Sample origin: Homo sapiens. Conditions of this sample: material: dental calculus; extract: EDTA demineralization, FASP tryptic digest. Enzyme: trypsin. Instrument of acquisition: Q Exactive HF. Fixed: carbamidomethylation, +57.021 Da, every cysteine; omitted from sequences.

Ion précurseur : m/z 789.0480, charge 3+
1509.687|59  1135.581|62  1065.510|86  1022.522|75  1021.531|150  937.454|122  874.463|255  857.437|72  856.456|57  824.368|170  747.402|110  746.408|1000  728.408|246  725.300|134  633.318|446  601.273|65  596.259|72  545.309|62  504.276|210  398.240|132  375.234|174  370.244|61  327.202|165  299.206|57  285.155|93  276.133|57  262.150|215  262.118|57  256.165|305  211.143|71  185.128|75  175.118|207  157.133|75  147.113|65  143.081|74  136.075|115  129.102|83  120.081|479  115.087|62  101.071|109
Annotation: y1 = 175.118, y4 = 596.259, y5 = 725.300, y6 = 824.368, y7 = 937.454, y8 = 1065.510, b2 = 185.128, b11++ = 601.273, a2 = 157.133, immonium Q = 101.071, immonium F = 120.081
Candidates:
1. ALSKHQ[+0.9840]DFN[+0.9840]SAVQLVENFCR, probability 75%
2. something unlisted, probability 25%